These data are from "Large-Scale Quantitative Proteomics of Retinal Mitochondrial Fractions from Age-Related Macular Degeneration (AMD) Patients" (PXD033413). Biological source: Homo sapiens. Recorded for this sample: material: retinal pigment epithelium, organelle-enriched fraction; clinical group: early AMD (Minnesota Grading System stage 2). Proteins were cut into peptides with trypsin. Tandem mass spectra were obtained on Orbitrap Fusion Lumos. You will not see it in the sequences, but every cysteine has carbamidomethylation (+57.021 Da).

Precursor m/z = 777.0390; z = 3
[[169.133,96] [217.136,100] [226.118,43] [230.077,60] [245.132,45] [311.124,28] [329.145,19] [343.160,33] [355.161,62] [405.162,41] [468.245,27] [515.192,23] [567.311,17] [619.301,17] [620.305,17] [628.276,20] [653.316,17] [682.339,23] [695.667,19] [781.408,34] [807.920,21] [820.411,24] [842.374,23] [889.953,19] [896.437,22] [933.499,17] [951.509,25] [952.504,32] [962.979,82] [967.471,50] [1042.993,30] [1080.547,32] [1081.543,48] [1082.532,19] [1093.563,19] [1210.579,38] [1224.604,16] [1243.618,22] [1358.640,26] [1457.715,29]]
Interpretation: LMCPQEIVDYIADKKDVYE
Est. probability: 99%
Modified residues: only the fixed ones; Elemental formula: C103H161N23O34S2; Error: -2.8 ppm; Explained intensity: 59%; Backbone bonds with an ion: 11 of 18; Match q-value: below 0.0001; From protein: Acyl carrier protein, mitochondrial (NDUFAB1, O14561); Organism: Homo sapiens; Neutral mass: 2328.095 Da; Residues the ladder does not order: L1-M2, P4-I7, K15-V17, Y18-E19
Labelled peaks: 311.124 -> y2; 653.316 -> y5; 781.408 -> y6; 896.437 -> y7; 967.471 -> y8; 1080.547 -> y9; 1243.618 -> y10; 1358.640 -> y11; 1457.715 -> y12; 962.979 -> y16++; 1042.993 -> y17++; 695.667 -> y17+++; 245.132 -> b2; 405.162 -> b3; 1082.532 -> b18-H2O++; 217.136 -> a2; 226.118 -> internal PQ; 355.161 -> internal PQE; 468.245 -> internal PQEI; 515.192 -> internal CPQE; 567.311 -> internal PQEIV; 682.339 -> internal PQEIVD